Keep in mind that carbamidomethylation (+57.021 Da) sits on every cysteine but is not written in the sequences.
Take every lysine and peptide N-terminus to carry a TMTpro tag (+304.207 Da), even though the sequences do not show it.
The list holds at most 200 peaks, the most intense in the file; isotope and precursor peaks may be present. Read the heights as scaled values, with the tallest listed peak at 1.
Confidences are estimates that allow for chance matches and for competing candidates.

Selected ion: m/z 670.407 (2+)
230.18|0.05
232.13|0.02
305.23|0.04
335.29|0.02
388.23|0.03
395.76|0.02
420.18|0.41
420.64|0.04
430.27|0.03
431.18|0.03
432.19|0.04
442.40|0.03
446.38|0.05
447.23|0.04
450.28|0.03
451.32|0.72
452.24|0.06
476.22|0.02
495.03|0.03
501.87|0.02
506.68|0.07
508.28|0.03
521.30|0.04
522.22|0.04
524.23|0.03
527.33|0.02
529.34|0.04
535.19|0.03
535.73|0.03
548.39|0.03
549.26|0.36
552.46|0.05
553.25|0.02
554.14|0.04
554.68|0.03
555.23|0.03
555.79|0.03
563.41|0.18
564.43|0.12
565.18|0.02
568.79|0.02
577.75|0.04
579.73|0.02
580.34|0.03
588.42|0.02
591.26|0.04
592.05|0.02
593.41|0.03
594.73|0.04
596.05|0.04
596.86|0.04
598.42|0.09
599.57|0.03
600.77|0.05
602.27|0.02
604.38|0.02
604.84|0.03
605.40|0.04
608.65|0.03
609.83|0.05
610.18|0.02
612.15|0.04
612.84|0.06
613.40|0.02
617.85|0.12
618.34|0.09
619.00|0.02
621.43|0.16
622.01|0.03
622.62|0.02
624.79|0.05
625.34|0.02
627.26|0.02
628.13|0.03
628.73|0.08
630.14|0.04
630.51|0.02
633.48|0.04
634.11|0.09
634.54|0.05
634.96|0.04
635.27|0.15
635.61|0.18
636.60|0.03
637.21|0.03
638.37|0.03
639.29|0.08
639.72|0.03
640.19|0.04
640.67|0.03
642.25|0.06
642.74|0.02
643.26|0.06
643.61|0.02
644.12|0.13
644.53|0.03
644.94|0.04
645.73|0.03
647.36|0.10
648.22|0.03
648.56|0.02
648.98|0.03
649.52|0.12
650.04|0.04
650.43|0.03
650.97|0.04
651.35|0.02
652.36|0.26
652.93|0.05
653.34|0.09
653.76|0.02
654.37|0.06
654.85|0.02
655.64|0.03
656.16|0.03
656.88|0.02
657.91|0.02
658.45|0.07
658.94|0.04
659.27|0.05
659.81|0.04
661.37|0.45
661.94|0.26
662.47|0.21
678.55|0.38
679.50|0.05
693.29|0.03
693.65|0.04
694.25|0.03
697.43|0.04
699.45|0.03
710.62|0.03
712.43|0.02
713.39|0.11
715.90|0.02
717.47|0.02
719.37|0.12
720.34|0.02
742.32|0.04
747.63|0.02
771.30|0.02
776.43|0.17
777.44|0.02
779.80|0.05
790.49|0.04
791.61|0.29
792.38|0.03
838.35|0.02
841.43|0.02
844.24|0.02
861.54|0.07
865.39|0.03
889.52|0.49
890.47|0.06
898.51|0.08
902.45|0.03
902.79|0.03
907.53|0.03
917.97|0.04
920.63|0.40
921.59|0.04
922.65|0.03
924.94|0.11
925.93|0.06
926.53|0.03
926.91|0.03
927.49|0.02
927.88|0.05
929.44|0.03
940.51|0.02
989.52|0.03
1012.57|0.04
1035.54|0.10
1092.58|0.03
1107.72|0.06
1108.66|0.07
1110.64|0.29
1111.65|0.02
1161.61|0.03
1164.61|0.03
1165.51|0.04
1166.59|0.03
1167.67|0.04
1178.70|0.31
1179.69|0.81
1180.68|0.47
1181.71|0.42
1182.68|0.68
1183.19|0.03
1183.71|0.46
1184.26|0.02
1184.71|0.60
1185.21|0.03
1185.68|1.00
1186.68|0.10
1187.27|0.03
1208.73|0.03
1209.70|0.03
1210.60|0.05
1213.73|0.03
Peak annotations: 451.32 (y1); 889.52 (b6); 661.37 (p-H2O++); 420.18 (b1); 920.63 (y6); 678.55 (y4); 549.26 (b2); 791.61 (y5); 776.43 (b5); 621.43 (y3); 564.43 (y2); 719.37 (b4); 890.47 (b6 13C); 452.24 (y1 13C); 679.50 (y4 13C); 921.59 (y6 13C); 521.30 (a2); 777.44 (b5 13C); 720.34 (b4 13C)
Rank 1: DELGGIK (confidence 0.99)
Modifications: only the fixed ones
Bonds covered: 6 of 6
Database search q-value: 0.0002
Observed mass: 1338.799 Da

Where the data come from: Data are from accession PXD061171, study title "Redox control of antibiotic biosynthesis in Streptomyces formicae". Organism of origin: Streptomyces formicae. Conditions of this sample: material: whole-cell biomass; medium: SFM agar; time: 5 days growth. For digestion, trypsin was used. The peptide ions were fragmented by CID; the mass spectrometer was Orbitrap Eclipse. Expect fragment mass errors of up to 0.5 m/z.